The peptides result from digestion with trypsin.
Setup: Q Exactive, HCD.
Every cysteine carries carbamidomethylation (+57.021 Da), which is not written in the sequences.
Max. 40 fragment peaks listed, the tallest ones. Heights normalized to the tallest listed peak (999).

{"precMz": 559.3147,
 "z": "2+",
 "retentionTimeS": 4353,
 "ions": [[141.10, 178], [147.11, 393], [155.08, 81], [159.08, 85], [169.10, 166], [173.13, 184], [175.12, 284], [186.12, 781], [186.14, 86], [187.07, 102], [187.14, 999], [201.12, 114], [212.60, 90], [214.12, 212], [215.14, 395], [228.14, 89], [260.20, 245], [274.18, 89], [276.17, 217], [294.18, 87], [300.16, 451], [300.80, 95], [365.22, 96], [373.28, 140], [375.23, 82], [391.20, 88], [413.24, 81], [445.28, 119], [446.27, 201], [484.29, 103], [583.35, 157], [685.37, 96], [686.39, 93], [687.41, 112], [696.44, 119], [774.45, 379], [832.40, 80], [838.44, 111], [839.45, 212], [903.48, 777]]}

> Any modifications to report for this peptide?
No, none.

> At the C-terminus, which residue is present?
Arginine, R.

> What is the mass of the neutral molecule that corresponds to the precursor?
1116.615 Da, obtained as 2 × (m/z − 1.00728).

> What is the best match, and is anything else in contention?
TLESQLATVR (99%)

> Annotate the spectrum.
175.12: y1 | 187.14: a2 | 215.14: b2 | 274.18: y2 | 375.23: y3 | 446.27: y4 | 687.41: y6 | 774.45: y7 | 903.48: y8

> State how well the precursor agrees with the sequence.
A theoretical m/z of 559.3142 puts the error at +0.9 ppm.

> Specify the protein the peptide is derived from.
Coiled-coil and C2 domain-containing protein 1B (Cc2d1b, Q5FVK6), residues 203 to 212.

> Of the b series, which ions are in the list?
b2.

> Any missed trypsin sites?
None were missed.